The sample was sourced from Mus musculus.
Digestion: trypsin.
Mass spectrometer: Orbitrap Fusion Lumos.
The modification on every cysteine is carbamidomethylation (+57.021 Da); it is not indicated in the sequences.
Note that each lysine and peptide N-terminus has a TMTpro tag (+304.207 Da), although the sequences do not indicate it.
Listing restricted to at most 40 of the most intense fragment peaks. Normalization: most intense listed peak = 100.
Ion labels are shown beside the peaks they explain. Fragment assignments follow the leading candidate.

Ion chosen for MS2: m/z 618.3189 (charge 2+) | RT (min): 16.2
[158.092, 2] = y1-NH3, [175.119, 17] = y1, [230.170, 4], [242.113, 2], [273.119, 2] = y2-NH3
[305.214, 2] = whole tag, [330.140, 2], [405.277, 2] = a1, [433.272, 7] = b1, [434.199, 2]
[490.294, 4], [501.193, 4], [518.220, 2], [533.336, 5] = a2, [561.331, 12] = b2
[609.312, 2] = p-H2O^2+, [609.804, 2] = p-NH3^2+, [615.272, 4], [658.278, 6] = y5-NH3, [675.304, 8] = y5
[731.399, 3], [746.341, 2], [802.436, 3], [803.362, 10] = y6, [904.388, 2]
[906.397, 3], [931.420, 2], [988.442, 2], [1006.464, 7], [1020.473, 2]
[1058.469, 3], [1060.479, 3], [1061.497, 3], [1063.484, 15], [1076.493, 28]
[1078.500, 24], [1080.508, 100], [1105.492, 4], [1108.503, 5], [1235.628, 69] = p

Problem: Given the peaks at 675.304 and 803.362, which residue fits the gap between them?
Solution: The residue mass of glutamine (Q) is 128.059, which matches the gap of 128.058.

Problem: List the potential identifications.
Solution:
1. QQQQEDR | very likely, 85%

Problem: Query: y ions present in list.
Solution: y1, y5 and y6.

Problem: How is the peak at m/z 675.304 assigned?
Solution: The identity of the m/z 675.304 peak is y5: the last 5 residues (QQEDR), charge 1+.

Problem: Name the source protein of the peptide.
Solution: EMILIN-1 (Emilin1, Q99K41), residues 315 to 321.

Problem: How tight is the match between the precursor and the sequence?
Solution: The calculated m/z comes out at 618.3186, for an error of +0.5 ppm.